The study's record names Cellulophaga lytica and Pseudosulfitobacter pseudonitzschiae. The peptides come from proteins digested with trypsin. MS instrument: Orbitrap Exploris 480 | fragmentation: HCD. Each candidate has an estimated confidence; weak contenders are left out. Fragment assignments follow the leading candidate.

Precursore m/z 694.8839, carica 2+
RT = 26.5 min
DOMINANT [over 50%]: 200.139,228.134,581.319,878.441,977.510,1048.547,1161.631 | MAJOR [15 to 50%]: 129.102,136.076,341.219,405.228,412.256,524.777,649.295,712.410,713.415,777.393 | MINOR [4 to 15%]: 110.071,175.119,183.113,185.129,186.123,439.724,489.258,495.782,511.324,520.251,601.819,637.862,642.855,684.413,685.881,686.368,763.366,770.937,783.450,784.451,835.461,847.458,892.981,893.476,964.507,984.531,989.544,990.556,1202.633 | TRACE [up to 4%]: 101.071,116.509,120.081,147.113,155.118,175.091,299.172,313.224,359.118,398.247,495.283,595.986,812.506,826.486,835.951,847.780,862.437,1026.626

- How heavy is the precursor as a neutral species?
  1387.753 Da, obtained as 2 × (m/z − 1.00728).

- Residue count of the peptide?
  12 residues.

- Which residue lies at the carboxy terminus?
  Arginine, i.e. R.

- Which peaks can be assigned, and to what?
  175.119  y1
185.129  internal-LA
200.139  a2
228.134  b2
313.224  a3
341.219  b3
405.228  y3
412.256  b4
439.724  y7 2+
489.258  y8 2+
511.324  b5
520.251  y4
524.777  y9 2+
581.319  y10 2+
637.862  y11 2+
649.295  y5
685.881  p-H2O 2+
686.368  p-NH3 2+
777.393  y6
878.441  y7
977.510  y8
984.531  b9
1048.547  y9
1161.631  y10

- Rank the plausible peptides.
  1. NILAVTKEDVMR - 99%

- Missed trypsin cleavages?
  The chain stayed uncut after K7, which makes 1.